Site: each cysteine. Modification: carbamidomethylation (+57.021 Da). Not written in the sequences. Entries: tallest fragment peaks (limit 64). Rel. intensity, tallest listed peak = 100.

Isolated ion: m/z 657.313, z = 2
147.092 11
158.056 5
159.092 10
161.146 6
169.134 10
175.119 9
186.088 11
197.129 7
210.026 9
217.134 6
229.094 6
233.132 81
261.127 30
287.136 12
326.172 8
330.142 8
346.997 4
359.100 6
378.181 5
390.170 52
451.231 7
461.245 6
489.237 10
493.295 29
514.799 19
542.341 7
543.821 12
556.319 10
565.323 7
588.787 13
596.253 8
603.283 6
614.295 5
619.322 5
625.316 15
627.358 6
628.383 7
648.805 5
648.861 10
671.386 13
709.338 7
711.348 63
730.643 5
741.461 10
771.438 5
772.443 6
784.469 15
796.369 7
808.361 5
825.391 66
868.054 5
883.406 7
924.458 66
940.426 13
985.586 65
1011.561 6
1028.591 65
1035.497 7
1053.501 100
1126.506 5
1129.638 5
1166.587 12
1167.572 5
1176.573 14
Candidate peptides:
  M[Oxidation]IEVNPYFER - 99%
Modified residues: oxidation on M1; Formula: C59H88N14O18S; Monoisotopic mass: 1312.6122 Da; Intensity explained: 54%; Bonds covered: 8 of 9; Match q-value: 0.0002; Protein's organism: Dehalococcoides mccartyi; Neutral mass: 1312.611 Da; Residues the ladder does not order: F8-E9
Fragment annotation: y1 = 175.119, b2-CH4SO = 197.129, a2 = 233.132, b2 = 261.127, y2-NH3 = 287.136, b3-CH4SO = 326.172, b3 = 390.170, y3 = 451.231, a4 = 461.245, b4 = 489.237, b5 = 603.283, y4 = 614.295, parent-CH4SO^2 = 625.316, parent-NH3^2 = 648.805, y5 = 711.348, y6-NH3 = 808.361, y6 = 825.391, y7 = 924.458, y8-H2O = 1035.497, y8 = 1053.501, y9 = 1166.587

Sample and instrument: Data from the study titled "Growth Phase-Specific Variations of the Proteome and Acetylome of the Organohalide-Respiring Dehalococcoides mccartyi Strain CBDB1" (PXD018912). Sample source (organism): Dehalococcoides mccartyi CBDB1. Sample details: strain: CBDB1; material: cells; medium: carbonate-buffered synthetic medium with acetate, hydrogen and 1,2,3-trichlorobenzene. Protein digestion was performed with trypsin.